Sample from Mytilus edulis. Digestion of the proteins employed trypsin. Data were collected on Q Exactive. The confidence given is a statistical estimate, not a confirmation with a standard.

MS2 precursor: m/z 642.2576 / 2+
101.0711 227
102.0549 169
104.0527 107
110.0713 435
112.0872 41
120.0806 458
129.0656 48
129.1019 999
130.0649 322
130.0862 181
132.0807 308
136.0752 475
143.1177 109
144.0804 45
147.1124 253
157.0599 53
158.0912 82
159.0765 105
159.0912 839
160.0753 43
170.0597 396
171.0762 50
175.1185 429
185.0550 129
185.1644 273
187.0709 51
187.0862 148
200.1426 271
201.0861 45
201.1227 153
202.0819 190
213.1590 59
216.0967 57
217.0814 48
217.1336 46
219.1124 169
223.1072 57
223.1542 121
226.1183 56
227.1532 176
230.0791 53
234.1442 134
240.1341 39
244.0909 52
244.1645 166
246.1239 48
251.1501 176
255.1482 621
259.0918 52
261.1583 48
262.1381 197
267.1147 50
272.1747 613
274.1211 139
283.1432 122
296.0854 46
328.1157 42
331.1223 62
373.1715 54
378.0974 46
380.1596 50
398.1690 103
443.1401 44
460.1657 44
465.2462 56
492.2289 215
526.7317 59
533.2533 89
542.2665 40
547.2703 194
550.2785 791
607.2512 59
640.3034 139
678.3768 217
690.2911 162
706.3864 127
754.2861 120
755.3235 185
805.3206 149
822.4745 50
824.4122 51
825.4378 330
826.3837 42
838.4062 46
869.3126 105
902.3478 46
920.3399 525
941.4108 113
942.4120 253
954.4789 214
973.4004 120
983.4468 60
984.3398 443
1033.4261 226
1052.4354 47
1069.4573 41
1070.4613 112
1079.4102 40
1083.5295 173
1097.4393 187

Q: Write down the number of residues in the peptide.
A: Length: 10 residues.

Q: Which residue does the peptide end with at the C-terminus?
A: Lysine, symbol K.

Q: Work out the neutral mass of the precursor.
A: By the relation M = (m/z − 1.00728) × 2, M is 1282.501 Da.

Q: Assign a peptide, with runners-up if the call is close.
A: WLDDM[+15.9949]DTEDK
Match confidence: very strong
Close rivals: n/a

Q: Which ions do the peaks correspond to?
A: 147.1124 y1, 262.1381 y2, 492.2289 y4, 607.2512 y5, 754.2861 y6, 869.3126 y7, 984.3398 y8, 1097.4393 y9, 129.1019 y1-H2O, 130.0862 y1-NH3, 373.1715 y3-H2O, 690.2911 y6-CH4SO, 805.3206 y7-CH4SO, 920.3399 y8-CH4SO, 1033.4261 y9-CH4SO, 1079.4102 y9-H2O, 272.1747 a2, 102.0549 E immonium, 104.0527 M immonium, 159.0912 W immonium

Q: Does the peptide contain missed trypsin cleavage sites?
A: No.

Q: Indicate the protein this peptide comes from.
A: Anion exchange protein (MEDL_18533, A0A8S3R493), residues 916 to 925.

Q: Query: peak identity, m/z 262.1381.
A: The ion observed at m/z 262.1381 is y2. It represents the last 2 residues (DK), charge 1+.